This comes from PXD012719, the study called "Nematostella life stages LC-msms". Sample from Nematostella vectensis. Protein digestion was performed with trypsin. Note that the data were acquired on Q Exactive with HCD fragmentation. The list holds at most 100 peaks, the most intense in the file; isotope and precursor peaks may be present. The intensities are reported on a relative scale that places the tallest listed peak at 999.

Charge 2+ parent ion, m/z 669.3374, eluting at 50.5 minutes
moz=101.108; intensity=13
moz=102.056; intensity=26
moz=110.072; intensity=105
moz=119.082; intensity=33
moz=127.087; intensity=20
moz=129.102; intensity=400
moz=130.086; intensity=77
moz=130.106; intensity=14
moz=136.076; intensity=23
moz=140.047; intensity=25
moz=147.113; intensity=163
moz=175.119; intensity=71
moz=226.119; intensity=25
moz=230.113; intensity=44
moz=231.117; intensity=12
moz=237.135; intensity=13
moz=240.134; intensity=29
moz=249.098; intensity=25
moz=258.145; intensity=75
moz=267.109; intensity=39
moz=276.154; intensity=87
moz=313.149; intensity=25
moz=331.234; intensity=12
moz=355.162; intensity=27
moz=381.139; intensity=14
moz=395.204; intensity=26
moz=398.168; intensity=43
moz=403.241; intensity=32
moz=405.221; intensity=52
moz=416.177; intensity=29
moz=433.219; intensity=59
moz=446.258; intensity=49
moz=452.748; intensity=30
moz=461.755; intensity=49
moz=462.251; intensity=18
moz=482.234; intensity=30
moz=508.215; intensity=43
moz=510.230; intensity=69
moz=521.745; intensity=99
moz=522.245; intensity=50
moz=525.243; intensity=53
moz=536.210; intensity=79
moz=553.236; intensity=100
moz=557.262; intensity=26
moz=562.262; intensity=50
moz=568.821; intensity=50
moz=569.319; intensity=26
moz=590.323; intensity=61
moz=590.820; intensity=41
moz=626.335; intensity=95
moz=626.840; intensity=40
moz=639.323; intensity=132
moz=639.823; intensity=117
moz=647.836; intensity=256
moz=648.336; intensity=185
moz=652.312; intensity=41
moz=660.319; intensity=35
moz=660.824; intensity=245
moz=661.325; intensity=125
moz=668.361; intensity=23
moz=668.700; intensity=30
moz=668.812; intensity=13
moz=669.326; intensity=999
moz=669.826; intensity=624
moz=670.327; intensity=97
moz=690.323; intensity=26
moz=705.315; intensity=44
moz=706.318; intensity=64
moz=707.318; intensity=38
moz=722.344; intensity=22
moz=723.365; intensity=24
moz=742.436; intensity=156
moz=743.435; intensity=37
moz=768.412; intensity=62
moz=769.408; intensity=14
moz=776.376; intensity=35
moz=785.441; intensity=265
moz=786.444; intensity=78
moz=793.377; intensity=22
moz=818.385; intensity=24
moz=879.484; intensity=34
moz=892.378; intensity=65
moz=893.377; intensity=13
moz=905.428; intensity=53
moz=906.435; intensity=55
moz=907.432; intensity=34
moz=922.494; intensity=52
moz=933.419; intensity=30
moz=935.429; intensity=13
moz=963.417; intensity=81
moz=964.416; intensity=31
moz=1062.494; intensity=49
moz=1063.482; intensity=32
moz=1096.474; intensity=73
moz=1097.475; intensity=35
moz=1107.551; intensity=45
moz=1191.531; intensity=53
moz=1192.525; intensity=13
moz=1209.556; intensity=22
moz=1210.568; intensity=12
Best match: KIYDEGGEDAIK 90%
Mods: none
Molecular formula: C58H92N14O22
Calculated mass: 1336.6511 Da
Precursor mass error: +6.9 ppm
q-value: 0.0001
Species: Nematostella vectensis
Residues whose order the peaks leave open: E5-E8, A10-I11
Peak annotations:
669.326  p^2
669.826  p^2 13C
129.102  y1-18
660.824  p-17^2
147.113  y1
661.325  p-17^2 13C
670.327  p^2 13C2
130.086  y1-17
1096.474  y10
1191.531  b11
446.258  y4
660.319  p-18^2
1097.475  y10 13C
933.419  y9
102.056  Imm-E
818.385  y8
136.076  Imm-Y
1209.556  y11
130.106  y1-18 13C
1192.525  b11 13C
101.108  a1
331.234  y3
1210.568  y11 13C